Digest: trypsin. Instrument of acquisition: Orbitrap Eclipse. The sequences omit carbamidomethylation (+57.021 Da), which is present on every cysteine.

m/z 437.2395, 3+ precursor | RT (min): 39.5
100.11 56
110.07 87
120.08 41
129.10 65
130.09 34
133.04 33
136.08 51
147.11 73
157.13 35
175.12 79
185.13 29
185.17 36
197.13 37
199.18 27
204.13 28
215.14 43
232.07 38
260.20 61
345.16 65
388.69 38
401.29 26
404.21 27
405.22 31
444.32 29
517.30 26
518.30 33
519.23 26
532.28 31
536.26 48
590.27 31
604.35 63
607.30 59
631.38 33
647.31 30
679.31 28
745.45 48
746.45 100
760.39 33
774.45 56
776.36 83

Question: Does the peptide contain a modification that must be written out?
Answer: No modification to report.

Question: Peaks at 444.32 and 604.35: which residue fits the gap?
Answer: The two peaks differ by 160.03; this matches cysteine (C) with carbamidomethylation, residue mass 160.03.

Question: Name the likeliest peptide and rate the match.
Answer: ANNHVAVCALLK (confidence 0.99)

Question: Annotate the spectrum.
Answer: 147.11 -> y1, 260.20 -> y2, 444.32 -> y4, 604.35 -> y5, 774.45 -> y7, 536.26 -> b5, 607.30 -> b6, 129.10 -> y1-H2O, 130.09 -> y1-NH3, 519.23 -> b5-NH3, 590.27 -> b6-NH3, 345.16 -> int CAL, 110.07 -> H immonium, 133.04 -> C(cam) immonium

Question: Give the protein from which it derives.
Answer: Bromodomain-containing protein (TGME49_263580, S8F505), residues 266 to 277.

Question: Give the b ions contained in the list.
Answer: b5 and b6.